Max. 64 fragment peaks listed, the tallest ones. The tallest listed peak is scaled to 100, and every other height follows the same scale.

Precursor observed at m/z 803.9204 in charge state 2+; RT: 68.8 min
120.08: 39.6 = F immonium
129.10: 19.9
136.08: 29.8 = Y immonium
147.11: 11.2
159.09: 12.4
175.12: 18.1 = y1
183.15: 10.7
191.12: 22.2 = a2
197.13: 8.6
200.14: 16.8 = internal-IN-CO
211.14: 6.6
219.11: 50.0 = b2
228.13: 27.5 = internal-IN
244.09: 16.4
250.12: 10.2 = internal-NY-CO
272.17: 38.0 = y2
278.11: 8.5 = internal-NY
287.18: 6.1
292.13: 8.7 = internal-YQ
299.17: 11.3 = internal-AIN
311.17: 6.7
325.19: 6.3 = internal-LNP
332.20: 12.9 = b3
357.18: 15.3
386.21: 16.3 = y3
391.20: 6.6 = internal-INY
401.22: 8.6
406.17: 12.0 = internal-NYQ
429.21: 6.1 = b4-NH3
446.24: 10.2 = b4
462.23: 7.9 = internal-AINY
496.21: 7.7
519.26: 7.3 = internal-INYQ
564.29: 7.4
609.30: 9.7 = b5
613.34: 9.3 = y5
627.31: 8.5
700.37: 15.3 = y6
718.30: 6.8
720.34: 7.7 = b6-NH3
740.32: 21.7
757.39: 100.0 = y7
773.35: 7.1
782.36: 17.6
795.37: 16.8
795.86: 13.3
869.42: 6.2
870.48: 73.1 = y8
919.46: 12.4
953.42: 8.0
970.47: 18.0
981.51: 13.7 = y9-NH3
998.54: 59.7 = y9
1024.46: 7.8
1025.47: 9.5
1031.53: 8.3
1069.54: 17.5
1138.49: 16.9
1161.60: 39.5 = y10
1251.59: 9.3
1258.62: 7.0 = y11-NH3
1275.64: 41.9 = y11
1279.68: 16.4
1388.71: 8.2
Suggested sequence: FAINYQLGSNLNPR (99%)
Molecular formula: C72H111N21O21
Theoretical neutral mass: 1605.8263 Da
Precursor error: -0.1 ppm
Intensity explained: 67%
Bond coverage: 11 of 13
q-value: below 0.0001
Protein: Galectin (100118196, A0A7M7M7W6)
Location: 40-53
Protein's organism: Nasonia vitripennis
Precursor neutral mass: 1605.826 Da
Order not shown by the fragments: F1-A2, N10-L11
Probable co-eluting peptide: LTNPIVTTYIDTEK [z=2] - 147.11 = y1; 869.42 = y7; 970.47 = y8; 1069.54 = y9; 1279.68 = y11

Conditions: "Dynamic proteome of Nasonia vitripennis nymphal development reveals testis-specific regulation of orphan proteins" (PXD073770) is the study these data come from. Source species: Nasonia vitripennis. Cleaved with trypsin. Instrument | Q Exactive HF.